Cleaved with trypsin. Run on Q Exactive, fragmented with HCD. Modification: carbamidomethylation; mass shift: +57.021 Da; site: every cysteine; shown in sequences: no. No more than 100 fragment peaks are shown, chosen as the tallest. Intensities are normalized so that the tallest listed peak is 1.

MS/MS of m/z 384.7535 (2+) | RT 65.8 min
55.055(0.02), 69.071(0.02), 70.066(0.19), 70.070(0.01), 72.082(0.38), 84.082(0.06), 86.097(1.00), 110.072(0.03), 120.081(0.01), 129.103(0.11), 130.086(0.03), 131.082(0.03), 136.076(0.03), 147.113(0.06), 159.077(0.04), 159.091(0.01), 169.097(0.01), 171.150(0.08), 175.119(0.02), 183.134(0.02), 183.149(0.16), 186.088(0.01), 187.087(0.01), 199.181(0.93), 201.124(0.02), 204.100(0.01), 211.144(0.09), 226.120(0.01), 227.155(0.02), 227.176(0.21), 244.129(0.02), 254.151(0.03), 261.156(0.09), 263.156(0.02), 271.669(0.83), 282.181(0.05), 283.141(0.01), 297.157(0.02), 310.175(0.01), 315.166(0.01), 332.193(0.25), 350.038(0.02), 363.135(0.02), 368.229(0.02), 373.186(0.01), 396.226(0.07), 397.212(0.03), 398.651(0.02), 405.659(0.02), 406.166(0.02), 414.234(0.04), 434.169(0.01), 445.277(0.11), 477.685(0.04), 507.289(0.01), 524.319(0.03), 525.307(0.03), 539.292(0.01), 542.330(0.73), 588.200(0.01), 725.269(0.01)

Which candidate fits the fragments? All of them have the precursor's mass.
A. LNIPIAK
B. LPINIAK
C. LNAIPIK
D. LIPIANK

D; LIPIANK. Series b and y, matched ions: 1 for A, 3 for B, 1 for C and 7 for D.

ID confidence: very strong
Marked peaks:
70.066  imm P
84.082  imm K-NH3
86.097  imm L/I
129.103  y1-H2O
130.086  y1-NH3
147.113  y1
183.149  int IP-CO
186.088  int AN
199.181  a2
211.144  int IP
227.176  b2
244.129  y2-NH3
261.156  y2
263.156  y5-NH3^2
271.669  y5^2
282.181  int PIA
315.166  y3-NH3
332.193  y3
396.226  int PIAN
445.277  y4
525.307  y5-NH3
542.330  y5